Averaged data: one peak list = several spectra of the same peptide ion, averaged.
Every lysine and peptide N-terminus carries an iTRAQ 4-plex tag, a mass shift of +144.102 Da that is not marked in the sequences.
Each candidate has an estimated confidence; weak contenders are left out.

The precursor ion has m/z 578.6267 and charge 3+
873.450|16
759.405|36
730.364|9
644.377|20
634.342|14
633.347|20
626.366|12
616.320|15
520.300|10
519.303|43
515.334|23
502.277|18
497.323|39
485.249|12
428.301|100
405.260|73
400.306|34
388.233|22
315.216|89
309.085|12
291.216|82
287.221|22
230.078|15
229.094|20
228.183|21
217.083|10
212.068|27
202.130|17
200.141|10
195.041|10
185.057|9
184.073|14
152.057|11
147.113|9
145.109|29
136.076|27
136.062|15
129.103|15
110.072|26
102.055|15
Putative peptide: GLISEDNNNNNNK [confident, 99%]
Modified residues: only the fixed ones
Chemical formula: C64[13C]6H116N22[15N]2O27
Theoretical neutral mass: 1732.8584 Da
Share of listed intensity explained: 79%
Bonds covered: 11 of 12
Explained peaks:
mz,ion
291.216,y1
405.260,y2
519.303,y3
633.347,y4
202.130,b1
315.216,b2
428.301,b3
515.334,b4
644.377,b5
759.405,b6
873.450,b7
388.233,y2-NH3
502.277,y3-NH3
616.320,y4-NH3
730.364,y5-NH3
497.323,b4-H2O
626.366,b5-H2O
287.221,a2
400.306,a3
217.083,int(SE)
229.094,int(NN)
230.078,int(DN)
102.055,Imm-E
145.109,whole tag
520.300,y3 M+1
634.342,y4 M+1

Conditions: The sample derives from Plasmodium falciparum. Fragmentation type: HCD.